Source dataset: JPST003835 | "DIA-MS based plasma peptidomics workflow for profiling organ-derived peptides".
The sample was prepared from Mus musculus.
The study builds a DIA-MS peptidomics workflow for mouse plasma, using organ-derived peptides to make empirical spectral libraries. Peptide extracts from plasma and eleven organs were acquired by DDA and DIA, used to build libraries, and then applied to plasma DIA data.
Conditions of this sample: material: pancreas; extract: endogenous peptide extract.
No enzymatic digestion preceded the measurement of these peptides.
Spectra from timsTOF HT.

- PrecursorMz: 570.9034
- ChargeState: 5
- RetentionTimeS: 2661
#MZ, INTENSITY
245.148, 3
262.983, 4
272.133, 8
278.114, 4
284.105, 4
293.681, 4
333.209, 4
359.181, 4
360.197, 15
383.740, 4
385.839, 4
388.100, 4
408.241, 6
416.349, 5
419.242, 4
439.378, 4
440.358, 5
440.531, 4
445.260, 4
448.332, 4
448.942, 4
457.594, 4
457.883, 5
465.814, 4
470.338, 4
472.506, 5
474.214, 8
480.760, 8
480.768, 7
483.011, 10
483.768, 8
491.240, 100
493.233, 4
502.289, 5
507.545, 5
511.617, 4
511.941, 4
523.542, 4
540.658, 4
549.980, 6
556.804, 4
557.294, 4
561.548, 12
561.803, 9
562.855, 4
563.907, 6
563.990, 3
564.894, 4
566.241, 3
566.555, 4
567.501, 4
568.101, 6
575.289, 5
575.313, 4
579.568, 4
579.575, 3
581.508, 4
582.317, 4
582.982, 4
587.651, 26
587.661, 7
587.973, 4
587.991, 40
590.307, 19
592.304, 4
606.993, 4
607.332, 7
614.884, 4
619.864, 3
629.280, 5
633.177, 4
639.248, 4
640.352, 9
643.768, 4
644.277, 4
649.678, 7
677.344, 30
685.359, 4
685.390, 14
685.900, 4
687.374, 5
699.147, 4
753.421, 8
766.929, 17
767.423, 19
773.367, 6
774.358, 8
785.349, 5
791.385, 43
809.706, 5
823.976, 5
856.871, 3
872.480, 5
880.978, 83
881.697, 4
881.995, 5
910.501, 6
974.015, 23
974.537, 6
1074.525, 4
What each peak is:
272.133 → y2-NH3
278.114 → internal NY
333.209 → b6²⁺
360.197 → y3
474.214 → y4-NH3
491.240 → y4
511.617 → b13³⁺
567.501 → parent-NH3⁵⁺
587.651 → b15³⁺
587.991 → b15³⁺ iso1
590.307 → y5
649.678 → b16³⁺
677.344 → y6
685.390 → b12²⁺
687.374 → b17³⁺
773.367 → y7-H2O
774.358 → y7-NH3
791.385 → y7
880.978 → b15²⁺
974.015 → b16²⁺
Match: PRKPSVFTRVSNYIDWINSVMARN
Conf.: 90%
Other candidates: none close
Formula: C127H200N38O35S; Calculated mass: 2849.4759 Da; Precursor error: +1.7 ppm; Cleavages seen: 10 of 23; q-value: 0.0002; From protein: Chymotrypsin-like elastase family member 2A (Cela2a, P05208); Location: 248-271; Organism: Mus musculus; Stretches of unproven order: P1-V6, F7-N12, I14-D15, A22-N24